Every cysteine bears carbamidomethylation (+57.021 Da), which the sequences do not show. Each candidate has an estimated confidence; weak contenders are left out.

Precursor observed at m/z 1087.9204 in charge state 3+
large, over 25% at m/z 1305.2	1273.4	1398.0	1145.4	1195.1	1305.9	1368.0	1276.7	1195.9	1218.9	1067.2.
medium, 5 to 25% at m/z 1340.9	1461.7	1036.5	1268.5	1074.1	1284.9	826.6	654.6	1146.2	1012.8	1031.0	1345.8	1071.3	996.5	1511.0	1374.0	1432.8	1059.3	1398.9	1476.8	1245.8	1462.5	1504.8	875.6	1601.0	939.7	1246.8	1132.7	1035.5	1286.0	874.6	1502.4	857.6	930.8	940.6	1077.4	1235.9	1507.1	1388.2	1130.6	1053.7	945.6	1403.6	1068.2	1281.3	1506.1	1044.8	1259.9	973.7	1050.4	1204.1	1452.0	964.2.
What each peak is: 874.6 b8, 875.6 y16++, 939.7 y17++, 973.7 b9, 996.5 y18++, 1044.8 y9-NH3, 1130.6 y10-H2O, 1145.4 y21++, 1195.1 y22++, 1245.8 y11, 1246.8 y11 isotope, 1276.7 y23++, 1374.0 y12, 1461.7 y27++
Shortlist:
1. [Carbamyl]-LALQNAGYVINAIQVGGYKPSTVIDFEIPK (0.35)

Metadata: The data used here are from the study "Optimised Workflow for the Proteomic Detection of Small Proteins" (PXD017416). The sample was prepared from Bacillus subtilis subsp. subtilis str. 168. The sample: strain: 168 trp+; material: cells; extract: Lys-C digest; method: LTQ Orbitrap Elite, CID. Fragment ions were generated by CID. Fragment masses are of low resolution, good to about 0.5 m/z.